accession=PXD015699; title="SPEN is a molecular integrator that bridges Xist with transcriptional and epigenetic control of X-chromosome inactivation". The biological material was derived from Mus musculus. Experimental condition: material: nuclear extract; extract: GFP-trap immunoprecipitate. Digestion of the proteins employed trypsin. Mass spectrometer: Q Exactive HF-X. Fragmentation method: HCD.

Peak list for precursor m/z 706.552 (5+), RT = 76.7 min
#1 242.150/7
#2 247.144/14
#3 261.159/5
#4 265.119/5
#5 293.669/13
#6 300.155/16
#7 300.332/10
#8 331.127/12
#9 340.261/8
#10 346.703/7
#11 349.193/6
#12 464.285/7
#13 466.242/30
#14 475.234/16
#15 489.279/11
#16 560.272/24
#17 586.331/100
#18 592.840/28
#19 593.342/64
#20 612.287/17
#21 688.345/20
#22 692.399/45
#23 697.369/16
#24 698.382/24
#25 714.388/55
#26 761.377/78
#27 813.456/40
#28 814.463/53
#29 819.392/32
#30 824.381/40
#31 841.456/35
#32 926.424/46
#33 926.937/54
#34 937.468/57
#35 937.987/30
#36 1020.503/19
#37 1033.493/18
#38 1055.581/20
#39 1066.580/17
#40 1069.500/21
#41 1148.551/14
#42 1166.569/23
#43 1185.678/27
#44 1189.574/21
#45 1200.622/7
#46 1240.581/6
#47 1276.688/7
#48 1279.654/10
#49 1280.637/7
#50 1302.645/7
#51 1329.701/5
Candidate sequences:
- ITHEVDELTQIIADVSQDPTLPRTEDHPCQK (probable)
Modified residues: none | Molecular formula: C150H242N42O54S | Matched intensity: 32% | Source protein: DNA-directed RNA polymerase II subunit RPB9 (Polr2i, P60898) | Organism: Mus musculus | Residues the ladder does not order: I1-E7, T9-Q10, I12-A13, D14-V15, S16-D18, P19-D26, P28-K31
Annotation:
- 475.234: y4
- 612.287: y5
- 761.377: y13++
- 926.424: y16++
- 1033.493: y18++
- 824.381: b7
- 937.468: b8
- 1166.569: b10
- 1279.654: b11
- 1020.503: b9-H2O
- 1148.551: b10-H2O
- 937.987: b17-H2O++
- 300.155: int IAD
- 331.127: int SQD